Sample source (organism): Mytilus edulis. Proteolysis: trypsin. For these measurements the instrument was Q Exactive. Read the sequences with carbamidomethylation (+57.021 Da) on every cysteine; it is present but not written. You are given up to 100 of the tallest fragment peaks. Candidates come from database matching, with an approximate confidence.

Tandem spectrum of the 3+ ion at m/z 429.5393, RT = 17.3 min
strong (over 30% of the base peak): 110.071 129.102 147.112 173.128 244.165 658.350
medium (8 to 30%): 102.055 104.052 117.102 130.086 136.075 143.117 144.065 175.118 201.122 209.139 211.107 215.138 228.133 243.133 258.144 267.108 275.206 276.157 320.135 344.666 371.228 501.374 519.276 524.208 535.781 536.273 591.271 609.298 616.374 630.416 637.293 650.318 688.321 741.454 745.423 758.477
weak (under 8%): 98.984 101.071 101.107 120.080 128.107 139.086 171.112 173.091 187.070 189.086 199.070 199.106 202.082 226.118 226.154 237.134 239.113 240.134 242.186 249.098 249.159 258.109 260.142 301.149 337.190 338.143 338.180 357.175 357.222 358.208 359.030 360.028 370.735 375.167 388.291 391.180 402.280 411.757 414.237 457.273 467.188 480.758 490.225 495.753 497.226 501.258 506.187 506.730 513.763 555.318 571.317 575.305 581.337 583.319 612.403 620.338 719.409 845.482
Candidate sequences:
* HEAEGIMKDEK, confident
Elemental formula: C53H87N15O20S
Explained intensity: 40%
Bond coverage: 9 of 10
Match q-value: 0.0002
Organism: Mytilus edulis
Peak labels: 129.10: y1-H2O, 110.07: immonium H, 147.11: y1, 524.21: b5, 258.14: y2-H2O, 130.09: y1-NH3, 267.11: b2, 650.32: y5, 102.06: immonium E, 637.29: b6, 104.05: immonium M, 276.16: y2, 519.28: y4, 609.30: a6, 320.14: b3-H2O, 391.18: y3, 239.11: a2, 338.14: b3, 260.14: y4++, 249.10: b2-H2O, 467.19: b4, 375.17: int(MKD), 258.11: int(AEG), 497.23: b9-H2O++, 101.11: immonium K